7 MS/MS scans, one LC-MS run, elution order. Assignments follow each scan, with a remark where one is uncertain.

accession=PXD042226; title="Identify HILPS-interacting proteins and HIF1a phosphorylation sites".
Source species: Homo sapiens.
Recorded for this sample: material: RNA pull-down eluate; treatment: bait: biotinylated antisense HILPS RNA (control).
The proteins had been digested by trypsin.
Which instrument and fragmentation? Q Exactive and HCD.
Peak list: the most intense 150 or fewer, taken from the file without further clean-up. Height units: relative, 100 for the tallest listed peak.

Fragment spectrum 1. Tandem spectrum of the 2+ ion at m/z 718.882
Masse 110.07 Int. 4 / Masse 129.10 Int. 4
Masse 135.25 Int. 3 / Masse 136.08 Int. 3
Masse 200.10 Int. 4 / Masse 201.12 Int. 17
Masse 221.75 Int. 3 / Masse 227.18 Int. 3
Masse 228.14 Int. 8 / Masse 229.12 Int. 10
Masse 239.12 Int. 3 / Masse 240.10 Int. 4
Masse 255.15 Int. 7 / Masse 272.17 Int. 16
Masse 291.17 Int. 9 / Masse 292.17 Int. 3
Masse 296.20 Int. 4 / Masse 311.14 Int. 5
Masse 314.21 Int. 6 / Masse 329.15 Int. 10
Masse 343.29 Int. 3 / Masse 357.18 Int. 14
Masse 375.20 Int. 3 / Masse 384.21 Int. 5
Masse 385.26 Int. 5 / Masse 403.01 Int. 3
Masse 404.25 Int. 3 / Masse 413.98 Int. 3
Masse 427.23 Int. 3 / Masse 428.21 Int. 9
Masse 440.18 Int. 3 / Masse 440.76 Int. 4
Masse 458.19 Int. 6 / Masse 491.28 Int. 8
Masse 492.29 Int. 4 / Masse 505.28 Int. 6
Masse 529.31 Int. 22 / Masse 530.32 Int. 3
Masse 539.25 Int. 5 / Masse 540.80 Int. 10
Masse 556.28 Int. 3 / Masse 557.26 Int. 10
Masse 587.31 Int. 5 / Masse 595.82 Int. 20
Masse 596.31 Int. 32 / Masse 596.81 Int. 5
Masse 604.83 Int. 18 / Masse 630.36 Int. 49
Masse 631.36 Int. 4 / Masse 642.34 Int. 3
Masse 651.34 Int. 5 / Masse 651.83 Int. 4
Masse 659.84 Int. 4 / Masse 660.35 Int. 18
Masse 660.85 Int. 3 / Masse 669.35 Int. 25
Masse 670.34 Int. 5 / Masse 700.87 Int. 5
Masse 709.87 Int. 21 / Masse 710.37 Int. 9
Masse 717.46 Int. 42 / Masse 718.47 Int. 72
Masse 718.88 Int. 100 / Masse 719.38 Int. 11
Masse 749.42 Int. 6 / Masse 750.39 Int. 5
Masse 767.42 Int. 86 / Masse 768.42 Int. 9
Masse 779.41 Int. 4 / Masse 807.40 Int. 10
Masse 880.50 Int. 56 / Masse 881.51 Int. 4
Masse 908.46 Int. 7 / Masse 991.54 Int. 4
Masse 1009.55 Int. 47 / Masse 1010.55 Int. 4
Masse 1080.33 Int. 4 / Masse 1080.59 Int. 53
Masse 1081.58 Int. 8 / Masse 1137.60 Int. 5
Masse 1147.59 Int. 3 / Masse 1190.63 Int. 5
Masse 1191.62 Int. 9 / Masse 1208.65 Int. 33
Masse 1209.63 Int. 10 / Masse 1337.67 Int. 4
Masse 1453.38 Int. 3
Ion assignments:
272.17	y2+ +PR
385.26	y3+ +L
529.31	y5+ +GS
630.36	y6+ +T
767.42	y7+ +H
384.21	y7++
880.50	y8+ +L
440.76	y8++
1009.55	y9+ +E
505.28	y9++
1080.59	y10+ +A
540.80	y10++
1208.65	y11+ +Q
604.83	y11++
1337.67	y12+ +Q[Deamidated]
669.35	y12++
229.12	b2+ +VQ[Deamidated]
357.18	b3+ +Q
428.21	b4+ +A
557.26	b5+ +E
670.34	b6+ +L
807.40	b7+ +H
908.46	b8+ +T
255.15	y2-NH3+
749.42	y7-H2O+
750.39	y7-NH3+
375.20	y7-H2O++
991.54	y9-H2O+
1190.63	y11-H2O+
1191.62	y11-NH3+
595.82	y11-H2O++
596.31	y11-NH3++
660.35	y12-H2O++
539.25	b5-H2O+
1147.59	b11-H2O+
201.12	a2+
779.41	a7+
709.87	prec-H2O++
718.88	prec++
200.10	internal-QA
239.12	internal-HT
329.15	internal-Q[Deamidated]QA
458.19	internal-Q[Deamidated]QAE
110.07	immonium H
530.32	y5+ iso1
596.81	y11-NH3++ iso1
631.36	y6+ iso1
660.85	y12-H2O++ iso1
719.38	prec++ iso1
881.51	y8+ iso1
1010.55	y9+ iso1
Best candidate: VQ[Deamidated]QAELHTGSLPR
Posterior probability: 0.99
Not ruled out: none found
PTMs: deamidation on Q2 | Calculated mass: 1435.7419 Da | Backbone bonds with an ion: 10 of 12 | Taxon: Homo sapiens | Observed mass: 1435.749 Da

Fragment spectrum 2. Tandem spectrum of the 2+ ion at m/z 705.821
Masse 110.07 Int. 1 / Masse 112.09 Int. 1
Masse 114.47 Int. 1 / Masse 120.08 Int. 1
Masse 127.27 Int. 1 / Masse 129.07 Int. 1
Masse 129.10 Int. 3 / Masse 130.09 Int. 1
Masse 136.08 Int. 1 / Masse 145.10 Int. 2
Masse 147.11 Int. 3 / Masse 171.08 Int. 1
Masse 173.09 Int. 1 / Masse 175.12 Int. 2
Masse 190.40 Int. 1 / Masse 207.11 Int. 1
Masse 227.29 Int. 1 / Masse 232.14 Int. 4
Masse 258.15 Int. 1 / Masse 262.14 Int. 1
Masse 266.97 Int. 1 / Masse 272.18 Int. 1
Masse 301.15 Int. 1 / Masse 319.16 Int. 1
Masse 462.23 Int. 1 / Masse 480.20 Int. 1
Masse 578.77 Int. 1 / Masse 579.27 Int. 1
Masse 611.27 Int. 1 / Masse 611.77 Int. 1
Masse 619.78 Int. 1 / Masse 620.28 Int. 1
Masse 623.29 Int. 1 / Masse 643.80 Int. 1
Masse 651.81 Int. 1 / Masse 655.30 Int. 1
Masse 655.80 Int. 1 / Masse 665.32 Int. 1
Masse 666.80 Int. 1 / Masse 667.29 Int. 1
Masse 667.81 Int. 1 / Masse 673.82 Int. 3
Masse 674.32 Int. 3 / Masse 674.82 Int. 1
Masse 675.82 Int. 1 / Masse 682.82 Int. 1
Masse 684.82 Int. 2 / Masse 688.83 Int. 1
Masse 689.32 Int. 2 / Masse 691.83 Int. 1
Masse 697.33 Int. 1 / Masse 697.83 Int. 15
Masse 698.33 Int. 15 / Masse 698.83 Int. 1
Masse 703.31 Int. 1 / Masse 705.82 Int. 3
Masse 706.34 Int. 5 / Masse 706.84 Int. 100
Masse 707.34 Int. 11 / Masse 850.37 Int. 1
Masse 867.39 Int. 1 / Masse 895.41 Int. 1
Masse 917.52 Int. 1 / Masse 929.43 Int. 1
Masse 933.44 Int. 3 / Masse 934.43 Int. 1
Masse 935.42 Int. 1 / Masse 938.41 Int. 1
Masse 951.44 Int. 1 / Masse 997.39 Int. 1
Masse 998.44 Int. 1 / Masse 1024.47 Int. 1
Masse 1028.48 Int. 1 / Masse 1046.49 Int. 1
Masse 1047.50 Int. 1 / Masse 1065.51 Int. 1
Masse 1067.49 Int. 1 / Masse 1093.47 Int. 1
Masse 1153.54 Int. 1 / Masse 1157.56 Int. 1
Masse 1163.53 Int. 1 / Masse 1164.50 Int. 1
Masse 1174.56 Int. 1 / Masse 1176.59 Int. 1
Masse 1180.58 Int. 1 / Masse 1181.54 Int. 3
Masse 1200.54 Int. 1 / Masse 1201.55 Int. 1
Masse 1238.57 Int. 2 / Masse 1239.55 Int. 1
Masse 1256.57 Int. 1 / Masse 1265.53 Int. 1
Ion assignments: nothing assigned
Best candidate: unassigned
Observed mass: 1409.627 Da

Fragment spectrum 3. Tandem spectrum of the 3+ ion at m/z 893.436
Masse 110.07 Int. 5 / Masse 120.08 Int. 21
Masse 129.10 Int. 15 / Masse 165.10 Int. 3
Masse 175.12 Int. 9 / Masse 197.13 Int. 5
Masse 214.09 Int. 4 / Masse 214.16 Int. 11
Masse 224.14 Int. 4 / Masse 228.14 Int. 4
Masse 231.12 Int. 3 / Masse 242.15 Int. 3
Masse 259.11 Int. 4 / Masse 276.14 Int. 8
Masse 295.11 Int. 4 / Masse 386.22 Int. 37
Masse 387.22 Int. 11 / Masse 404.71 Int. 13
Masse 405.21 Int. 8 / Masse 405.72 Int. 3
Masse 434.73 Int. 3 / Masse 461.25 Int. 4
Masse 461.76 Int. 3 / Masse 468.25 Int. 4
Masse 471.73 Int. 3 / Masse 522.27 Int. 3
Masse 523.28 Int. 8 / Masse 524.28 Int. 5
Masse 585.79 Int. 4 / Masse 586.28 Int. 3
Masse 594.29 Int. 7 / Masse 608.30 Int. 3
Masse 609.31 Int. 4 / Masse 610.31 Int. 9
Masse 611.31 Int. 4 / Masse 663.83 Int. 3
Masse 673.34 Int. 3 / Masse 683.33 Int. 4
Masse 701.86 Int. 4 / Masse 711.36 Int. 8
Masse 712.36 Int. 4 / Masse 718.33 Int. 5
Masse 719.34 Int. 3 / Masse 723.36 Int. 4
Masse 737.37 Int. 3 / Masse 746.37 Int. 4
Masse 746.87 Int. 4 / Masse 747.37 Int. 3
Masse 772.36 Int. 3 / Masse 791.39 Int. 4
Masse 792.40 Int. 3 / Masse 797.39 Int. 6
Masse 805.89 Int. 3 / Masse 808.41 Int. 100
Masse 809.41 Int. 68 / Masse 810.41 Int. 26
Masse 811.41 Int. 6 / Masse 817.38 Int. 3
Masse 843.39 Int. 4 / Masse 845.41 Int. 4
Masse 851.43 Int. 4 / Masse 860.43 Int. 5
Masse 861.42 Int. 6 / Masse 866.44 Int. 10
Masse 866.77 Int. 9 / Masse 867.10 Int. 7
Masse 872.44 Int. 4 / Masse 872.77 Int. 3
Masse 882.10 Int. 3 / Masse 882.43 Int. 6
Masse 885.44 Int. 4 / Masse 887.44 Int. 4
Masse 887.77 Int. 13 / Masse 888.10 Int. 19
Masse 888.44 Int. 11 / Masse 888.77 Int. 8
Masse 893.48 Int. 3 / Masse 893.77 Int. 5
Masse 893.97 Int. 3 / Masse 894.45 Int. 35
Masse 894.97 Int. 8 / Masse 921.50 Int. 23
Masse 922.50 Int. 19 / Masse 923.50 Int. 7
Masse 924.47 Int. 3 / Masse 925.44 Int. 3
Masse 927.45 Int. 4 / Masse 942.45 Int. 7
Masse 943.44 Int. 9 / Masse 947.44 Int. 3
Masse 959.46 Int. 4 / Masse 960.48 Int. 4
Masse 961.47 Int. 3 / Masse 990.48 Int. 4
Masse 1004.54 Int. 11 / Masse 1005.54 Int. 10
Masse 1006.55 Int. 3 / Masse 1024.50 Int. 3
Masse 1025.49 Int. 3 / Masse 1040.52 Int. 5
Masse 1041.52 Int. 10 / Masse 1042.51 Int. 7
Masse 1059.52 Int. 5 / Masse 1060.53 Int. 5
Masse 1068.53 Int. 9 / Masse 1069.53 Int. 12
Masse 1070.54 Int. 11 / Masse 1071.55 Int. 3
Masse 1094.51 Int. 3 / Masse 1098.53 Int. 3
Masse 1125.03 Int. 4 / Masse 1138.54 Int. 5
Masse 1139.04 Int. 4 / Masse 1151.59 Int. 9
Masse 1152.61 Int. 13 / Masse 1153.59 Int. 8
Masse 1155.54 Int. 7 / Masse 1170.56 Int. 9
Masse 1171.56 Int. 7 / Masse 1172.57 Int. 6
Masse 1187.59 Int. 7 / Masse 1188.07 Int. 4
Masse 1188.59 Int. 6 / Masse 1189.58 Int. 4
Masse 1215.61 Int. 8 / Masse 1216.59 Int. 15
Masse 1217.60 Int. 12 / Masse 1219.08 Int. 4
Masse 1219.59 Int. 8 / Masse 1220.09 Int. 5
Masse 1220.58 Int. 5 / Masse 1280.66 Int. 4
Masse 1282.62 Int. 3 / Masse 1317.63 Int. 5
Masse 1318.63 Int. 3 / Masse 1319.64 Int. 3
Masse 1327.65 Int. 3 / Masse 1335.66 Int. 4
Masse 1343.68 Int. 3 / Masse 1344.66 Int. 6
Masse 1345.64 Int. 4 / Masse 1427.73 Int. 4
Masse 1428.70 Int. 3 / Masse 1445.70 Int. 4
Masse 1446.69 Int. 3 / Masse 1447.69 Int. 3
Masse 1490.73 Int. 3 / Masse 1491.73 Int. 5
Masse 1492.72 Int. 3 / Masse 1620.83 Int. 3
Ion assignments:
175.12	y1+ +R
386.22	y3+ +PN
523.28	y4+ +H
610.31	y5+ +S
711.36	y6+ +T
808.41	y7+ +P
404.71	y7++
921.50	y8+ +L
461.25	y8++
1068.53	y9+ +M[Oxidation]
1215.61	y10+ +F
608.30	y10++
1344.66	y11+ +Q[Deamidated]
1491.73	y12+ +F
746.37	y12++
860.43	y14++ +VE
1219.08	y20++
242.15	b2+ +QL
959.46	b8+
1187.59	b10+ +VE
594.29	b10++
805.89	b13++ +FQ[Deamidated]F
791.39	y7-NH3+
1004.54	y9-CH4SO+
663.83	y11-H2O++
737.37	y12-H2O++
224.14	b2-H2O+
468.25	b4-NH3+
683.33	b6-NH3+
843.39	b7-NH3+
942.45	b8-NH3+
471.73	b8-NH3++
1040.52	b9-H2O+
1041.52	b9-NH3+
1170.56	b10-NH3+
585.79	b10-NH3++
1317.63	b11-NH3+
1445.70	b12-H2O+
723.36	b12-H2O++
927.45	b15-NH3++
1069.53	b18-H2O++
1138.54	b19-NH3++
214.16	a2+
887.44	prec-H2O+++
887.77	prec-NH3+++
295.11	internal-FM[Oxidation]
110.07	immonium H
120.08	immonium F
387.22	y3+ iso1
461.76	y8++ iso1
611.31	y5+ iso1
712.36	y6+ iso1
746.87	y12++ iso1
747.37	y12++ iso2
792.40	y7-NH3+ iso1
809.41	y7+ iso1
810.41	y7+ iso2
888.10	prec-NH3+++ iso1
888.44	prec-NH3+++ iso2
888.77	prec-NH3+++ iso3
922.50	y8+ iso1
923.50	y8+ iso2
1005.54	y9-CH4SO+ iso1
1006.55	y9-CH4SO+ iso2
1042.51	b9-NH3+ iso1
1139.04	b19-NH3++ iso1
1171.56	b10-NH3+ iso1
1172.57	b10-NH3+ iso2
1188.59	b10+ iso1
1219.59	y20++ iso1
1220.09	y20++ iso2
1220.58	y20++ iso3
1318.63	b11-NH3+ iso1
1319.64	b11-NH3+ iso2
1446.69	b12-H2O+ iso1
1447.69	b12-H2O+ iso2
Best candidate: QLKDNTC[Carbamidomethyl]VVEFQ[Deamidated]FM[Oxidation]LPTSHPNR
Posterior probability: 0.95
Not ruled out: none found
PTMs: carbamidomethylation on C7, deamidation on Q12 and oxidation on M14 | Calculated mass: 2677.2629 Da | Backbone bonds with an ion: 13 of 21 | Taxon: Homo sapiens | Observed mass: 2677.286 Da

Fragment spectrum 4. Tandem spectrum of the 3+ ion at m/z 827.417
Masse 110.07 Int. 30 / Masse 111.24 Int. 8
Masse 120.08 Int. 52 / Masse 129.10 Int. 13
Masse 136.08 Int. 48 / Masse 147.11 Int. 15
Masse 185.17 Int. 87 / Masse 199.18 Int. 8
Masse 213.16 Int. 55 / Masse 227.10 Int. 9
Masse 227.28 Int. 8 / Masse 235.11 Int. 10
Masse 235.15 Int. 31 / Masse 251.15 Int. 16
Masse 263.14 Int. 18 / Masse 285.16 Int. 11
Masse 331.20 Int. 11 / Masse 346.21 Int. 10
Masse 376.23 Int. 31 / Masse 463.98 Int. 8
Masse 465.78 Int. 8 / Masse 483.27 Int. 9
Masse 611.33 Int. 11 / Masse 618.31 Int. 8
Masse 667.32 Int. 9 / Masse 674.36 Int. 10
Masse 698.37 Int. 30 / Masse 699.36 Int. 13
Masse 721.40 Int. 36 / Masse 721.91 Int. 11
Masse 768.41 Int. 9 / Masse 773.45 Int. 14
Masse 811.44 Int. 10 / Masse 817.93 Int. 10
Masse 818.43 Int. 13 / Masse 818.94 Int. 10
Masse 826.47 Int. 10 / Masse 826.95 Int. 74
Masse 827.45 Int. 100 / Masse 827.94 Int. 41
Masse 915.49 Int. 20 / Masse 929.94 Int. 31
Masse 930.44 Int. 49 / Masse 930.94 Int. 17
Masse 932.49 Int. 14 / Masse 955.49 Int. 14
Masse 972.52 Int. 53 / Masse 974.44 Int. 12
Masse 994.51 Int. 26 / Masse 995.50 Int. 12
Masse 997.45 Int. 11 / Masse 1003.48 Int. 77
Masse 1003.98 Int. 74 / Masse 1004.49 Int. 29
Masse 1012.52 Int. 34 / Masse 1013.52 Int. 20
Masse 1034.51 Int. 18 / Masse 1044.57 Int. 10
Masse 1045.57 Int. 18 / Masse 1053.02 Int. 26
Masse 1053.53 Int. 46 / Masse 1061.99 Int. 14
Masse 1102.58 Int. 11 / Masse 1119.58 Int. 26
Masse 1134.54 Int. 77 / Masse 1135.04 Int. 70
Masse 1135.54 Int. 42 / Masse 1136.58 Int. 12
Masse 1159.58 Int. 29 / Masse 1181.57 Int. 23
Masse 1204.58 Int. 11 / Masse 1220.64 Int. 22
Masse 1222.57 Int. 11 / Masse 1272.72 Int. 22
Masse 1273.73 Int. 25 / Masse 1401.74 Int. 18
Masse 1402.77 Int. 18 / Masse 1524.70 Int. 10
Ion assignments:
147.11	y1+ +K
346.21	y3+ +AQ
483.27	y4+ +H
611.33	y6+ +GA
698.37	y7+ +S
811.44	y8+ +L
955.49	y10+ +GS
1012.52	y11+ +G
1159.58	y12+ +F
929.94	y18++
1003.48	y19++ +F
1053.02	y20++ +V
1134.54	y21++ +Y
213.16	b2+ +LV
376.23	b3+ +Y
1222.57	b10+
129.10	y1-H2O+
994.51	y11-H2O+
995.50	y11-NH3+
1204.58	b10-H2O+
185.17	a2+
235.15	internal-VY-CO
263.14	internal-VY
110.07	immonium H
120.08	immonium F
136.08	immonium Y
699.36	y7+ iso1
930.44	y18++ iso1
930.94	y18++ iso2
1003.98	y19++ iso1
1004.49	y19++ iso2
1053.53	y20++ iso1
1135.04	y21++ iso1
1135.54	y21++ iso2
Best candidate: LVYVFSQDFTVFGGSLSGAHAQK + a sodium ion in place of a proton (+21.982 Da) (site open)
Posterior probability: 0.90
Not ruled out: none found
Taxon: Homo sapiens | Observed mass: 2479.229 Da

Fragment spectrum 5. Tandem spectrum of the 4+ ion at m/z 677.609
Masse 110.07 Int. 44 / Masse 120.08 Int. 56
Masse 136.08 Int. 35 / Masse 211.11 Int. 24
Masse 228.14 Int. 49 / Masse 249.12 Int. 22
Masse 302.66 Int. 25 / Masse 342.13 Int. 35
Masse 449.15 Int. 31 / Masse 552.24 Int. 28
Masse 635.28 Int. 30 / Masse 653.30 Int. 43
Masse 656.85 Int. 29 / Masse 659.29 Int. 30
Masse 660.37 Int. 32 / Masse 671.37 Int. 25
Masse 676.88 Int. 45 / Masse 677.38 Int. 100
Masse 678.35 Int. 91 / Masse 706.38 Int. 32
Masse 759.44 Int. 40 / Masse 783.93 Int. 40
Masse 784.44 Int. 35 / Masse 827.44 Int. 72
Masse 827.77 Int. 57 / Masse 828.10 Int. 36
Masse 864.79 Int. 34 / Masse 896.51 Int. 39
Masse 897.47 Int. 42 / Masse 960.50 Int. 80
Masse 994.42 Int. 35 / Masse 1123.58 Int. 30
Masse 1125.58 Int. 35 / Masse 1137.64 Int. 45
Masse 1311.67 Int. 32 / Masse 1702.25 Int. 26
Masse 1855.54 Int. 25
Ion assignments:
660.37	y6+
759.44	y7+ +V
896.51	y8+ +H
1137.64	y11+ +GAL
1311.67	y12+ +C[Propionamide]
783.93	y15++ +GVV
827.44	y23+++
228.14	b2+ +VQ
211.11	b2-NH3+
1123.58	b10-H2O+
897.47	b17-H2O++
110.07	immonium H
Best candidate: VQAERPDTMLGVVC[Propionamide]GALHVADVSLR
Posterior probability: 0.35
Not ruled out: something unlisted - 0.65
Observed mass: 2706.407 Da

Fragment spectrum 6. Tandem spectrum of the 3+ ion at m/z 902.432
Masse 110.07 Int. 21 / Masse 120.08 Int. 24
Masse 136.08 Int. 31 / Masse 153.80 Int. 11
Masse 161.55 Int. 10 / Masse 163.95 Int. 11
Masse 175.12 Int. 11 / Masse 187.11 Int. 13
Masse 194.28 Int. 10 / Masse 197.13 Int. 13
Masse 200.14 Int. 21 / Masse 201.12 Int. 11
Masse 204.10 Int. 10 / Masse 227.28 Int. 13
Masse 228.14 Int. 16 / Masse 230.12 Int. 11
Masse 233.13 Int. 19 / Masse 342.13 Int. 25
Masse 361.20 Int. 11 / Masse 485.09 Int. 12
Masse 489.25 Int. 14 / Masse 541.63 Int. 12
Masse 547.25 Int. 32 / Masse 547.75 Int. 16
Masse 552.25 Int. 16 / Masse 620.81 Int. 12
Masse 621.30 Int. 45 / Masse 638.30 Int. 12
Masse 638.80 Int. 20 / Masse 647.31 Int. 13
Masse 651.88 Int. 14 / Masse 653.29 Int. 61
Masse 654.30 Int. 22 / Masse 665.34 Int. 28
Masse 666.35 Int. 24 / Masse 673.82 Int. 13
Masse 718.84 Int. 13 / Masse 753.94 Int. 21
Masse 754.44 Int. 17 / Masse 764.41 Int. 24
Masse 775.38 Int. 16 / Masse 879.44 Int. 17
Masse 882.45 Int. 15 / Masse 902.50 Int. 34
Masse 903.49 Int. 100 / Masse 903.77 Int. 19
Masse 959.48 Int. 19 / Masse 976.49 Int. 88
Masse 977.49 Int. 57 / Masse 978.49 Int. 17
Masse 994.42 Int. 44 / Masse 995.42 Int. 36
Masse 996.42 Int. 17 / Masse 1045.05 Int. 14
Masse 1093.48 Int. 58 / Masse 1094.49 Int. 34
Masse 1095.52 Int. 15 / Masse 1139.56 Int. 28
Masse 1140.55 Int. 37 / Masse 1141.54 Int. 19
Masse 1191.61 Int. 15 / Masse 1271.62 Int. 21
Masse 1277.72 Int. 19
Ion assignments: nothing assigned
Best candidate: no reliable match
Observed mass: 2704.274 Da

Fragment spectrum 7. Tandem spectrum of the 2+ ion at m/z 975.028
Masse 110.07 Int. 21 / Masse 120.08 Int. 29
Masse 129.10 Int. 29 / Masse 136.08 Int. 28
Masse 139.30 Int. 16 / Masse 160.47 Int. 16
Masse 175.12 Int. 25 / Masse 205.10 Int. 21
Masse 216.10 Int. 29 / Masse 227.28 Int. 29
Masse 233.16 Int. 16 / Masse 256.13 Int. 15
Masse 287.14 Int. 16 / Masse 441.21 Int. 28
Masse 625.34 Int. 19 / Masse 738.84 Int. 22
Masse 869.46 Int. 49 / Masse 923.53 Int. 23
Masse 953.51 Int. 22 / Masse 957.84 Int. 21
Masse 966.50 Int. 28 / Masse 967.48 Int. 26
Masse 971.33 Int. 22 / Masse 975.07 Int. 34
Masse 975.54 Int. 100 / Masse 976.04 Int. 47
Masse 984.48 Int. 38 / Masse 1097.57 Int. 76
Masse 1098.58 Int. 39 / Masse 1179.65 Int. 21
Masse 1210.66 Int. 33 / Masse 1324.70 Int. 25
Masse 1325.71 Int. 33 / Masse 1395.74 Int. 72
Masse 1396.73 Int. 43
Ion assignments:
175.12	y1+ +R
869.46	y8+
984.48	y9+ +D
1097.57	y10+ +L
1210.66	y11+ +I
1324.70	y12+ +N
1395.74	y13+ +A
441.21	b4+
966.50	prec-NH3++
216.10	internal-SQ
110.07	immonium H
1098.58	y10+ iso1
1325.71	y12+ iso1
1396.73	y13+ iso1
Best candidate: PSQQIANILDSHAATLNR
Posterior probability: 0.90
Not ruled out: none found
PTMs: none | Calculated mass: 1948.0126 Da | Backbone bonds with an ion: 8 of 17 | Taxon: Homo sapiens | Observed mass: 1948.041 Da